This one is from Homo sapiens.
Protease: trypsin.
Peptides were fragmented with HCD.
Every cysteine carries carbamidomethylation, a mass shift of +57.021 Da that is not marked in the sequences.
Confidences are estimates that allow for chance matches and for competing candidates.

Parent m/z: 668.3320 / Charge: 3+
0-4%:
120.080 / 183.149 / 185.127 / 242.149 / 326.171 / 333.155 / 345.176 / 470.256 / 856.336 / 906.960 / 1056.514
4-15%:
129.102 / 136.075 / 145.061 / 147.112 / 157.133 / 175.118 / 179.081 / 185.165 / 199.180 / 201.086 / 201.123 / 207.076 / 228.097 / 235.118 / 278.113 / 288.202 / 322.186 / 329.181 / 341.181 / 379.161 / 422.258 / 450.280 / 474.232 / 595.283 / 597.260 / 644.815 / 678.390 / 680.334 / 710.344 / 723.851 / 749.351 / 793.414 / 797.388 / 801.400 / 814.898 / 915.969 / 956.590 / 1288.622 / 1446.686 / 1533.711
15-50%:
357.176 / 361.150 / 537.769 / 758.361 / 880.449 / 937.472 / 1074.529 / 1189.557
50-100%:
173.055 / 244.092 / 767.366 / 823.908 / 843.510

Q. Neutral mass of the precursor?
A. That works out to 2001.974 Da: (m/z − 1.00728) × 3.

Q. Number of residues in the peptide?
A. Peptide length = 18 residues.

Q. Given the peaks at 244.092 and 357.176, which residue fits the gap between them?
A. The residue mass of leucine or isoleucine (L/I) is 113.084, which matches the gap of 113.084.

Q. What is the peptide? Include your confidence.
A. [+43.0058]-EALLSSAVDHGSDEVKFR
Confidence: 0.99

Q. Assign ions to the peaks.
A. 120.080 = F immonium | 145.061 = a(1) | 157.133 = internal AL-CO | 173.055 = b(1) | 175.118 = y(1) | 185.127 = internal AL | 201.123 = internal LS | 244.092 = b(2) | 322.186 = y(2) | 329.181 = a(3) | 345.176 = internal SSAV | 357.176 = b(3) | 450.280 = y(3) | 470.256 = b(4) | 537.769 = y(9)^2 | 595.283 = y(10)^2 | 644.815 = y(11)^2 | 678.390 = y(5) | 680.334 = y(12)^2 | 723.851 = y(13)^2 | 758.361 = y(14)-H2O^2 | 767.366 = y(14)^2 | 793.414 = y(6) | 814.898 = y(15)-H2O^2 | 823.908 = y(15)^2 | 880.449 = y(7) | 906.960 = y(17)-H2O^2 | 915.969 = y(17)^2 | 937.472 = y(8) | 1056.514 = y(9)-H2O | 1074.529 = y(9) | 1189.557 = y(10) | 1288.622 = y(11) | 1446.686 = y(13)

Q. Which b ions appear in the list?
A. b1, b2, b3 and b4.

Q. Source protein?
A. T-complex protein 1 subunit beta (CCT2, P78371), residues 139 to 156.

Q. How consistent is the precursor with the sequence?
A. The calculated m/z is 668.3325, so the error is -0.7 ppm.

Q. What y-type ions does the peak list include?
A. y1, y2, y3, y5, y6, y7, y8, y9, y10, y11, y12, y13, y14, y15 and y17.